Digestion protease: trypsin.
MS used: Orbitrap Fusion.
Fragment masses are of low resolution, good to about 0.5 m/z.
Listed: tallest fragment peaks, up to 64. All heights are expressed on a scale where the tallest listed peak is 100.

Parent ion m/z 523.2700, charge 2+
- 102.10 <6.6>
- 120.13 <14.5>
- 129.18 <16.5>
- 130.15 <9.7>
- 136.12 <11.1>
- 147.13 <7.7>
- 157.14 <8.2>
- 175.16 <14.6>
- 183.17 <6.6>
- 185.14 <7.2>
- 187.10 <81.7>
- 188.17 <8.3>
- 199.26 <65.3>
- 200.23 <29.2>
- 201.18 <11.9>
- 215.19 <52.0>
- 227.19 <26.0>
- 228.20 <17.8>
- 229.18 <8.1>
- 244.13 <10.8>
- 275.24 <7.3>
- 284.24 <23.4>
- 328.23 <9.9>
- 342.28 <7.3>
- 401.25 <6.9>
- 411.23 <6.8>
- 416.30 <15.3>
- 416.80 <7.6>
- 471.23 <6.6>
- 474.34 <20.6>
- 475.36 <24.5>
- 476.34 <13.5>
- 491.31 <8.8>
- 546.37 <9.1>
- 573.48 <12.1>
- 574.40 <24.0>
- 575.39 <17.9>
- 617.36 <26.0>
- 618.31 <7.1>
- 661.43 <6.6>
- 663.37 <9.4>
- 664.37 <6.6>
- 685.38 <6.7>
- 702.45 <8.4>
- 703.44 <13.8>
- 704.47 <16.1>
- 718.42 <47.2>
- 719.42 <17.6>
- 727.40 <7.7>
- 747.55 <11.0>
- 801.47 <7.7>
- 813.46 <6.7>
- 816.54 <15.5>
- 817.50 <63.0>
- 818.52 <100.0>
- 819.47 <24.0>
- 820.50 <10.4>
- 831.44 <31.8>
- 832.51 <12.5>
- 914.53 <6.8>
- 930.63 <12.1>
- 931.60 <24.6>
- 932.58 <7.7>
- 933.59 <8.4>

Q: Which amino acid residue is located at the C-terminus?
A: Lysine, K.

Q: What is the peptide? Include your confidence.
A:
- DVLTAFDHK [99%]

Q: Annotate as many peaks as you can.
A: a2 at 187.10, b2 at 215.19, y6 at 718.42, y7 at 831.44, y5 at 617.36, y2 at 284.24, y6 13C at 719.42, y1-H2O at 129.18, y7 2+ at 416.30, imm F at 120.13, y7 13C at 832.51, y8 at 930.63, b3 at 328.23, y4 at 546.37, y1 at 147.13, y5 13C at 618.31, a4 at 401.25, b4-H2O at 411.23, y7-H2O at 813.46

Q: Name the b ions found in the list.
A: b2 and b3.

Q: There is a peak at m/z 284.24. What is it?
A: The peak at m/z 284.24 is assigned to y2, which represents the last 2 residues (HK), charge 1+.

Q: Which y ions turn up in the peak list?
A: y1, y2, y4, y5, y6, y7 and y8.